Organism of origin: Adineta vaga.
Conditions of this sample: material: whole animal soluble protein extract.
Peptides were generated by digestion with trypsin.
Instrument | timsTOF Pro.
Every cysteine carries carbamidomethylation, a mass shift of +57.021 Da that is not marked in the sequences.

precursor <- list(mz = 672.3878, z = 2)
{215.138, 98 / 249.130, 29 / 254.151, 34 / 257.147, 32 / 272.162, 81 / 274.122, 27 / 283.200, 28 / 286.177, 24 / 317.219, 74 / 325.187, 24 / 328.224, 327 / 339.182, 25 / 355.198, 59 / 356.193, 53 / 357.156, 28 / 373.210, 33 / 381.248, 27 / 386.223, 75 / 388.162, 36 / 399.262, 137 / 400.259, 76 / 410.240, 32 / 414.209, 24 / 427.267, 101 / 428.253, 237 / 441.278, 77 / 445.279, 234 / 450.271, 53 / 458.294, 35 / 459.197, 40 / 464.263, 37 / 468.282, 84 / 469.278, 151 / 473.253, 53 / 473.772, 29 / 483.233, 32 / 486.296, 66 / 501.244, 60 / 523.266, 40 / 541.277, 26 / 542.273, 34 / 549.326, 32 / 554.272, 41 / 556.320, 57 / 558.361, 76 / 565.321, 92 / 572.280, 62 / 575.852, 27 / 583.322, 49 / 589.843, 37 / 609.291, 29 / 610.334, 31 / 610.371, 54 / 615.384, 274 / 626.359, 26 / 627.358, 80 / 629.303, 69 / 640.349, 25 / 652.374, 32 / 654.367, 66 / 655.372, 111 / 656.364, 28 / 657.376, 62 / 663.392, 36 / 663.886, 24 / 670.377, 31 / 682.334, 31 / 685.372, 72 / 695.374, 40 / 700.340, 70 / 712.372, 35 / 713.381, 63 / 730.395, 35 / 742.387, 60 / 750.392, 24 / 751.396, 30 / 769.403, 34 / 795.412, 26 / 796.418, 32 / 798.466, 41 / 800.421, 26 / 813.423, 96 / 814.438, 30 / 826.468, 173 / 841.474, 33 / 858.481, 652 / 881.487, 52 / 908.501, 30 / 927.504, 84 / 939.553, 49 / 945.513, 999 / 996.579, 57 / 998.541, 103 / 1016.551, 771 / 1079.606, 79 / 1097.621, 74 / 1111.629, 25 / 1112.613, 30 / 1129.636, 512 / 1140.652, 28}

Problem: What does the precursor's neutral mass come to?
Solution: The calculation (m/z − 1.00728) × 2 returns 1342.761 Da.

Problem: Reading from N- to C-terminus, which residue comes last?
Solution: Residue: lysine (K).

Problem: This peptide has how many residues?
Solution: A total of 13 residues.

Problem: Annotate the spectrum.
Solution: 317.22 y(3) +LGK; 445.28 y(4) +Q; 558.36 y(5) +I; 615.38 y(6) +G; 858.48 y(8) +WG; 945.51 y(9) +S; 473.25 y(9)^2; 1016.55 y(10) +A; 1129.64 y(11) +L; 565.32 y(11)^2; 215.14 b(2) +TL; 328.22 b(3) +L; 399.26 b(4) +A; 486.30 b(5) +S; 1140.65 b(11); 427.27 y(4)-H2O; 428.25 y(4)-NH3; 655.37 y(7)-NH3; 927.50 y(9)-H2O; 464.26 y(9)-H2O^2; 998.54 y(10)-H2O; 1111.63 y(11)-H2O; 1112.61 y(11)-NH3; 556.32 y(11)-H2O^2; 381.25 b(4)-H2O; 468.28 b(5)-H2O; 654.37 b(6)-H2O; 881.49 b(9)-H2O; 458.29 a(5); 663.39 precursor-H2O^2; 663.89 precursor-NH3^2; 254.15 int(LAS-H2O); 272.16 int(LAS); 356.19 int(GGIQ); 388.16 int(SWGG)

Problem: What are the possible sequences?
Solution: TLLASWGGIQLGK
Confidence: confident, 99%

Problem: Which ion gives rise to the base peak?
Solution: m/z 945.513 is y(9): the last 9 residues (SWGGIQLGK), charge 1+.